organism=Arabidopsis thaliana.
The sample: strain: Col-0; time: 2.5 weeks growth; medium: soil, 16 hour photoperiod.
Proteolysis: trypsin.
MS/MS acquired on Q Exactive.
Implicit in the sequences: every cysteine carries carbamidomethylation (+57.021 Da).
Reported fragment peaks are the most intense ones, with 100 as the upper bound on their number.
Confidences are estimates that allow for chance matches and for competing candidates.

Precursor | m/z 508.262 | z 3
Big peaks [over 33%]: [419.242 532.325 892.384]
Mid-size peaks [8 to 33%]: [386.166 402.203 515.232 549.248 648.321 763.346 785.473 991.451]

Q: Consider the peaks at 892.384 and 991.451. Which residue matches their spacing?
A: The spacing comes out at 99.067. That corresponds to valine (V), residue mass 99.068.

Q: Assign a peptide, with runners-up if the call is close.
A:
#1 TFHYVDEVLPFR | 99%

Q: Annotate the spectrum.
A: y3 = 419.242, y4 = 532.325, b4 = 549.248, b5 = 648.321, b6 = 763.346, b7 = 892.384, b8 = 991.451

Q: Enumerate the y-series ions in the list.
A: y3 and y4.